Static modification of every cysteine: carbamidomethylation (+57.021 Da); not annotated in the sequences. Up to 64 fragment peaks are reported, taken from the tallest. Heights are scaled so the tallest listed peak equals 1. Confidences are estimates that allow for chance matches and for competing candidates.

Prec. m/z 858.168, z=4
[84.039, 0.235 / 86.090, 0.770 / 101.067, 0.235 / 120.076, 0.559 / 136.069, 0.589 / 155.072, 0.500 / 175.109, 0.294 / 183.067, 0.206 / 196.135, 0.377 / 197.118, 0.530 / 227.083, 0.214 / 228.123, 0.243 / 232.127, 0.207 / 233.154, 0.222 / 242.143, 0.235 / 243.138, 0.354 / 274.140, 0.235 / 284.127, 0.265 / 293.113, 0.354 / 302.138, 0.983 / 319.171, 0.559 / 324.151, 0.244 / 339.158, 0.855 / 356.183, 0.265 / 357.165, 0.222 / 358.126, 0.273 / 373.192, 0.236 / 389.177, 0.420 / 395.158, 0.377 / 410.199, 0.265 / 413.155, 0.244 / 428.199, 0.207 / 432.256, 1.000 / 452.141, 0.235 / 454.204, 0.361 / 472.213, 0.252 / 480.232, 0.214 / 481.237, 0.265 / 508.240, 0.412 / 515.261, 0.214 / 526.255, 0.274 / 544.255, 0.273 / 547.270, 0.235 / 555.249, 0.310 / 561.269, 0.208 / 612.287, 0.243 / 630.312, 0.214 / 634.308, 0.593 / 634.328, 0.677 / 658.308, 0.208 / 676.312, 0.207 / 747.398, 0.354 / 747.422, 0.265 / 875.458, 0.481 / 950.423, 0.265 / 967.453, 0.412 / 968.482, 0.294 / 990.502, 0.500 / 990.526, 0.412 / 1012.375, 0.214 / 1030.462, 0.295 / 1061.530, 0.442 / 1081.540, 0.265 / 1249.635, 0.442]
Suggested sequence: EAETLEDNQIYELIFAPGFSTADQISDISGR (0.90)
Mods: none | Formula: C150H229N37O55 | Protein match: Chemotaxis protein CheA (cheA, P29072) | Taxon: Bacillus subtilis | Residues the ladder does not order: E1-L5, E6-T21, S26-D27, S29-R31
Matched peaks: 432.256 y_4; 302.138 a_3; 634.308 y_6; 319.171 y_3; 990.502 y_9; 875.458 y_8; 1061.530 y_10; 747.398 y_7; 526.255 b_5-H2O; 544.255 b_5; 561.269 int PGFSTA

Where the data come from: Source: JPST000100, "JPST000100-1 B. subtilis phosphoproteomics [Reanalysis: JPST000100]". organism=Bacillus subtilis. Recorded for this sample: extract: phosphopeptide enrichment. Peptides were produced with trypsin as the protease. Acquisition instrument: TripleTOF 5600.